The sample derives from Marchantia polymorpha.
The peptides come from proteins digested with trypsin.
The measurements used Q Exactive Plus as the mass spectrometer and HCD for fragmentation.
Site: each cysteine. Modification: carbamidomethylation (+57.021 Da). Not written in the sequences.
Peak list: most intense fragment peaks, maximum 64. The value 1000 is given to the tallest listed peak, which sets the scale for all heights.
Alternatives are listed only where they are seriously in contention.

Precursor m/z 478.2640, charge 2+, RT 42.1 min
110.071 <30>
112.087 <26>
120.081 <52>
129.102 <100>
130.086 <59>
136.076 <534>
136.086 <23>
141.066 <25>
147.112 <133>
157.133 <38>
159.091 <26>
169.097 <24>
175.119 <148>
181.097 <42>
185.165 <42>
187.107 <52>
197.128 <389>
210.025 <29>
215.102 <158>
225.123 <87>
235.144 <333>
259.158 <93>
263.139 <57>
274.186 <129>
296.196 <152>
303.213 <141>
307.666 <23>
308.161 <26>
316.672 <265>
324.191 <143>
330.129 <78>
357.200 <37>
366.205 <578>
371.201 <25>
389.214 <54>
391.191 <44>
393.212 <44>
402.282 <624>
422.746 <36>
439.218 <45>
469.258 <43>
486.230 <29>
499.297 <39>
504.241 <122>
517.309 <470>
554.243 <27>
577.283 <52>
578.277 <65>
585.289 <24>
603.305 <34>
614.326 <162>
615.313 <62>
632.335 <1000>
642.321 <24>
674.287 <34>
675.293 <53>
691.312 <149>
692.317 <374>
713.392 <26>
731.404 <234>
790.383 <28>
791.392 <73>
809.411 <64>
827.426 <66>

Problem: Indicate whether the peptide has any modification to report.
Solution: Yep: cyclisation to pyroglutamate on the N-terminus.

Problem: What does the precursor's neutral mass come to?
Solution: A neutral mass of 954.513 Da follows from (m/z − 1.00728) × 2.

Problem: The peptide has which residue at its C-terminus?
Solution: Lysine, i.e. K.

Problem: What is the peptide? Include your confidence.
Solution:
1. [-17.0265]-QLVDDVRK - secure

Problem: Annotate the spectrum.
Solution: 632.335 [y5]; 402.282 [y3]; 366.205 [y6++]; 517.309 [y4]; 197.128 [a2]; 316.672 [y5++]; 731.404 [y6]; 614.326 [y5-H2O]; 215.102 [VD internal]; 296.196 [a3]; 324.191 [b3]; 303.213 [y2]; 147.112 [y1]; 129.102 [y1-H2O]; 259.158 [y4++]; 225.123 [b2]; 330.129 [VDD internal]; 809.411 [b7]; 615.313 [y5-NH3]; 130.086 [y1-NH3]; 187.107 [VD-CO internal]; 439.218 [b4]; 469.258 [precursor-H2O++]; 499.297 [y4-H2O]; 357.200 [y6-H2O++]; 422.746 [y7++]; 486.230 [DDVR internal]; 554.243 [b5]; 713.392 [y6-H2O]; 308.161 [y5-NH3++]; 112.087 [immonium R-NH3]; 371.201 [DVR internal]; 307.666 [y5-H2O++]